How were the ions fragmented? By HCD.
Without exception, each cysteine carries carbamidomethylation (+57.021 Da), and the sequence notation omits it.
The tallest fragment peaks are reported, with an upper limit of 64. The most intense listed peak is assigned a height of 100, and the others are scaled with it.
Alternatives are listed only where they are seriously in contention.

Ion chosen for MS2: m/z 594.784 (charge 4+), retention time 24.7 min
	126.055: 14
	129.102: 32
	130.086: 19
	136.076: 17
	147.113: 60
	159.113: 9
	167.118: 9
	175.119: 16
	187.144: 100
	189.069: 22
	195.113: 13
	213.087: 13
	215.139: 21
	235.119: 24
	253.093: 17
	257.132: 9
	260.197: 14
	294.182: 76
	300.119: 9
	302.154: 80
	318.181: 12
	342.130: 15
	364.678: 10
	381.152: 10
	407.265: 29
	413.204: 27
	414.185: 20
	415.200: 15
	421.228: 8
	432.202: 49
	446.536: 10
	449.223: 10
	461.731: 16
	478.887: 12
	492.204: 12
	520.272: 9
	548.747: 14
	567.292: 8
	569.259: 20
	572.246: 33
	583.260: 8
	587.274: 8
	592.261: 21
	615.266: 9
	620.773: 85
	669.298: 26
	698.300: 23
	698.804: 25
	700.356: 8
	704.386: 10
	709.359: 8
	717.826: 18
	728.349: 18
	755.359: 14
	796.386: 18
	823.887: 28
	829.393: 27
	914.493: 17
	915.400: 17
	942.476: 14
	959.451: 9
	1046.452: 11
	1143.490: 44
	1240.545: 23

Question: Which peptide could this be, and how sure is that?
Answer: TIENHPHLPPPPMCSVHPCR
Conf.: high, 99%
Next best: -

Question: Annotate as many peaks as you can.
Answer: 175.119 y1; 432.202 y3; 569.259 y4; 755.359 y6; 915.400 y7; 1143.490 y9; 572.246 y9++; 1240.545 y10; 620.773 y10++; 414.185 y10+++; 669.298 y11++; 446.536 y11+++; 717.826 y12++; 478.887 y12+++; 215.139 b2; 829.393 b7; 415.200 b7++; 942.476 b8; 520.272 b9++; 187.144 a2; 167.118 int. PP-CO; 195.113 int. PP; 235.119 int. HP; 381.152 int. ENH

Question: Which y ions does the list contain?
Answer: y1, y3, y4, y6, y7, y9, y10, y11 and y12.

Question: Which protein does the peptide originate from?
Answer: Ubiquitin-like-conjugating enzyme ATG3 (ATG3, Q9NT62), residues 246 to 265.

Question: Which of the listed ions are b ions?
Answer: b2, b7, b8 and b9.

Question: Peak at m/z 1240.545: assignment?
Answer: At m/z 1240.545 the ion is y10, which denotes the last 10 residues (PPMCSVHPCR), charge 1+.